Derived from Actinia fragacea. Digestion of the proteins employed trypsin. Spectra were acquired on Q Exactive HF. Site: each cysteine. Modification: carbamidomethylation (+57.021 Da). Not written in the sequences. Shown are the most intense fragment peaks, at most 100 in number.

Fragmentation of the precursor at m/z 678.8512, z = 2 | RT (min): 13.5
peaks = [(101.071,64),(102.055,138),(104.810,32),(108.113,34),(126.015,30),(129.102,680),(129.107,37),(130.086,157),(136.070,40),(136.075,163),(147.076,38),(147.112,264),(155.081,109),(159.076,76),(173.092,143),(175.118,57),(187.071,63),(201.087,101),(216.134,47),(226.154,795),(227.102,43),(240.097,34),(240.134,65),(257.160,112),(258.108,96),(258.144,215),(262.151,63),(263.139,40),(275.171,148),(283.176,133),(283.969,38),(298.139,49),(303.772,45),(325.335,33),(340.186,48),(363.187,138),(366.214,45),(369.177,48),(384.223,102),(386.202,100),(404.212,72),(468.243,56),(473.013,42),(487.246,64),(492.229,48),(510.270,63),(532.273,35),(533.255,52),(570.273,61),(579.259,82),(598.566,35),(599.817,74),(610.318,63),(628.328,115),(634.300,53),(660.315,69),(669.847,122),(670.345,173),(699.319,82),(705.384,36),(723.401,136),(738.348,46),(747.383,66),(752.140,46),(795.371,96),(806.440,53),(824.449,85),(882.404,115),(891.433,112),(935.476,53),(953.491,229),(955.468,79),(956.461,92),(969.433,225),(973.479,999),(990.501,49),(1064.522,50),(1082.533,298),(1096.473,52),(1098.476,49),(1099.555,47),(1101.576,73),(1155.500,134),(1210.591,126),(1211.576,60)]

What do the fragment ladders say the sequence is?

The precursor appears at m/z 678.8512 with charge 2+; its neutral mass is 1355.688 Da.

Take water plus a proton (19.018) as the start and read the y series from the C-terminus:
y1 147.112: +128.094 = K
y2 275.171: +128.059 = Q
y3 404.212: +129.041 = E
y4 533.255: +129.043 = E
y5 634.300: +101.045 = T
y6 747.383: +113.083 = L/I
y8 973.479: +226.096 = possibly E + P (order not shown)
y9 1101.576: +128.097 = K
The gap from the last y ion to the whole peptide (MH+) is 255.12, which corresponds to a gap (residues unknown)

b series, N-terminal end first, starting from the mass of a proton (1.007):
b2 159.076: +158.069 = possibly A + S, or G + T (order not shown)
b4 384.223: +225.147 = possibly K + P (order not shown)
b6 610.318: +226.095 = possibly E + P (order not shown)
b7 723.401: +113.083 = L/I
b8 824.449: +101.048 = T
b9 953.491: +129.042 = E
b10 1082.533: +129.042 = E
b11 1210.591: +128.058 = Q
Final b -> MH+ less water: 128.09 = K

b 159.076 plus y 1101.576 differs from the neutral mass plus two protons by 97.05 = P

These steps get as far as (158.069 Da)PK(226.095 Da)LTEEQK, leaving the gaps open. Read L as L or I.

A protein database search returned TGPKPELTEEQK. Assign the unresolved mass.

The gap of 158.069 is TG, calculated 158.069.
The gap of 226.095 is PE, calculated 226.095.
Its calculated mass is 1355.693 Da, and the precursor gives 1355.688.

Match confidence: very strong, 99%
Peak labels:
- 147.112: y1
- 275.171: y2
- 404.212: y3
- 533.255: y4
- 634.300: y5
- 747.383: y6
- 973.479: y8
- 487.246: y8^2
- 1101.576: y9
- 599.817: y10^2
- 628.328: y11^2
- 159.076: b2
- 384.223: b4
- 610.318: b6
- 723.401: b7
- 824.449: b8
- 953.491: b9
- 1082.533: b10
- 1210.591: b11
- 129.102: y1-H2O
- 130.086: y1-NH3
- 257.160: y2-H2O
- 258.144: y2-NH3
- 386.202: y3-H2O
- 955.468: y8-H2O
- 956.461: y8-NH3
- 366.214: b4-H2O
- 705.384: b7-H2O
- 806.440: b8-H2O
- 935.476: b9-H2O
- 468.243: b9-H2O^2
- 1064.522: b10-H2O
- 669.847: prec-H2O^2
- 670.345: prec-NH3^2
- 155.081: internal GP
- 226.154: internal PK
- 227.102: internal PE
- 283.176: internal GPK
- 340.186: internal PEL
- 570.273: internal PELTE
- 699.319: internal PELTEE
- 101.071: imm. Q
- 102.055: imm. E
Likely also present: AEGESSGNNTFSR/2 at m/z 678.29, with y1 175.118, b2 201.087, b3 258.108, y2 262.151, y6 738.348, y7 795.371, y8 882.404, y9 969.433, y10 1098.476, y11 1155.500